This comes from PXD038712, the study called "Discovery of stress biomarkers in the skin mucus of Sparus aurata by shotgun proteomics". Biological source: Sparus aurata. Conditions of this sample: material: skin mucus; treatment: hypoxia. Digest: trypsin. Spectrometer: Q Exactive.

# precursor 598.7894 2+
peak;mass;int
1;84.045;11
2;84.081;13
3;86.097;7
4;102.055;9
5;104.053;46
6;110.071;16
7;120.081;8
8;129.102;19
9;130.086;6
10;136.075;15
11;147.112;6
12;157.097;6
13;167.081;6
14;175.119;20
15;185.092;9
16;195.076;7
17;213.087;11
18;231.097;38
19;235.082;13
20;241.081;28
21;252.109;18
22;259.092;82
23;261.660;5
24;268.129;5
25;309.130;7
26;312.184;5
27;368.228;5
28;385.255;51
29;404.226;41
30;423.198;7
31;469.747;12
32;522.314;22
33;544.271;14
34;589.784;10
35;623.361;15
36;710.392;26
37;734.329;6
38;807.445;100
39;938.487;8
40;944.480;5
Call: EEMPSTHPIR
Assignment confidence: 99%
Also possible: none
PTMs: none
Molecular formula: C50H81N15O17S
Precursor error: -1.1 ppm
Backbone bonds with an ion: 7 of 9
From protein: 14-3-3 domain-containing protein (ywhaz, A0A671TNW1)
Residues: 159-168
Species: Sparus aurata
Peaks accounted for:
mz,ion
175.119,y1
385.255,y3
522.314,y4
623.361,y5
312.184,y5++
710.392,y6
807.445,y7
404.226,y7++
938.487,y8
469.747,y8++
259.092,b2
368.228,y3-NH3
241.081,b2-H2O
102.055,a1
231.097,a2
589.784,precursor-H2O++
157.097,int(PS-CO)
167.081,int(PS-H2O)
185.092,int(PS)
423.198,int(PSTH)
84.045,Imm-E-H2O
86.097,Imm-L/I
104.053,Imm-M
110.071,Imm-H